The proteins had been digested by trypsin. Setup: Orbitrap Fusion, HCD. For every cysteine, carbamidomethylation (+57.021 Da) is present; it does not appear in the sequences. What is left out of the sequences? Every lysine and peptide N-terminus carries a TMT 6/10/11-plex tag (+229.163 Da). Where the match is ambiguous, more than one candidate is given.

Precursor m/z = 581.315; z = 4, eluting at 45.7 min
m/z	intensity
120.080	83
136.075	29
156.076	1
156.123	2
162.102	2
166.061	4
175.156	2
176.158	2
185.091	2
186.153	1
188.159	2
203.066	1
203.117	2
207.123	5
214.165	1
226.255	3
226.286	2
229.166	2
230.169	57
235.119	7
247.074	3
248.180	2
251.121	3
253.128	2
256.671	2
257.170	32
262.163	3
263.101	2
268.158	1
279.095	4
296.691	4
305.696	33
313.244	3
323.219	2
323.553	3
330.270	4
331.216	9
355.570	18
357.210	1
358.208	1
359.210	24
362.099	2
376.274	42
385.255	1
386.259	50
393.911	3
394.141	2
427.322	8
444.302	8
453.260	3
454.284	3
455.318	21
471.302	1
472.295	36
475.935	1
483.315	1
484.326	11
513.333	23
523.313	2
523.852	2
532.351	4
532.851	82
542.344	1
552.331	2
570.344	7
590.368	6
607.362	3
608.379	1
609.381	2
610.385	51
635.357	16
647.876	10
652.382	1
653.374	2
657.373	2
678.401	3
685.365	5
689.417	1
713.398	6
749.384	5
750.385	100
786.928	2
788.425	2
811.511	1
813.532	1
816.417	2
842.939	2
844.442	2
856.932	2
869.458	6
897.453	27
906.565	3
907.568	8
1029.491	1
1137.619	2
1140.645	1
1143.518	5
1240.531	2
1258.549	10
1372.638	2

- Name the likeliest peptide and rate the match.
  EIYDFMDDPKPHK (confidence 0.99)

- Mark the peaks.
  120.080 (imm F), 136.075 (imm Y), 207.123 (int(PH-CO)), 230.169 (whole tag), 235.119 (int(PH)), 247.074 (int(MD)), 257.170 (y2²⁺), 263.101 (int(DF)), 279.095 (int(YD)), 305.696 (y3²⁺), 323.219 (y4³⁺), 323.553 (y4³⁺ M+1), 331.216 (a1), 355.570 (y5³⁺), 359.210 (b1), 362.099 (int(MDD)), 376.274 (y1), 393.911 (y6³⁺), 394.141 (int(DFM)), 427.322 (int(PK-CO)), 444.302 (a2), 454.284 (b2-H2O), 455.318 (int(PK)), 472.295 (b2), 475.935 (y8³⁺), 484.326 (y4²⁺), 513.333 (y2), 532.851 (y5²⁺), 570.344 (int(DPK)), 590.368 (y6²⁺), 607.362 (a3), 610.385 (y3), 635.357 (b3), 647.876 (y7²⁺), 685.365 (int(DDPK)), 713.398 (y8²⁺), 750.385 (b4), 786.928 (y9²⁺), 844.442 (y10²⁺), 856.932 (b10²⁺), 869.458 (a5), 897.453 (b5), 1143.518 (b7), 1240.531 (b8-H2O), 1258.549 (b8)

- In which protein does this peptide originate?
  Phosphatidylserine synthase 2 (PTDSS2, Q9BVG9), residues 364 to 376.

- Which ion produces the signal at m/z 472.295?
  m/z 472.295 is b2: the first 2 residues (EI), charge 1+.

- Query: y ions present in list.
  y1, y2, y3, y4, y5, y6, y7, y8, y9 and y10.